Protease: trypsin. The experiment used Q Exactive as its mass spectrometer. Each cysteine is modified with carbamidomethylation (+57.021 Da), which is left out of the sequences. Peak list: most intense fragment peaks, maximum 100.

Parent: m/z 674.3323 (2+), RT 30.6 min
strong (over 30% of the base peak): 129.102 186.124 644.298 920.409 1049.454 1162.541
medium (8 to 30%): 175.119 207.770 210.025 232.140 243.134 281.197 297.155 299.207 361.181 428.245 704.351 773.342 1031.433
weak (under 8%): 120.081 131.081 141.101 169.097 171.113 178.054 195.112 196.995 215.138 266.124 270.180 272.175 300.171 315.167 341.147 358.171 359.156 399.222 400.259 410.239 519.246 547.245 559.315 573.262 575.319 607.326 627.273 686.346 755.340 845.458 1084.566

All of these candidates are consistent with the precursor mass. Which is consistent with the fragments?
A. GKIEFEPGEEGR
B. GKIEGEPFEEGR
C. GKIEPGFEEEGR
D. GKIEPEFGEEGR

Choice A (GKIEFEPGEEGR). The b and y ions that match come to 13 for A, 9 for B, 9 for C and 10 for D.

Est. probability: 99%
Matched peaks:
175.119: y1
232.140: y2
361.181: y3
547.245: y5
644.298: y6
773.342: y7
920.409: y8
1049.454: y9
1162.541: y10
186.124: b2
299.207: b3
428.245: b4
575.319: b5
627.273: y6-17
1031.433: y9-18
573.262: y10-17(2+)
169.097: b2-17
281.197: b3-18
410.239: b4-18
686.346: b6-18
215.138: int(IE-28)
243.134: int(IE)
519.246: int(IEFE)
120.081: Imm-F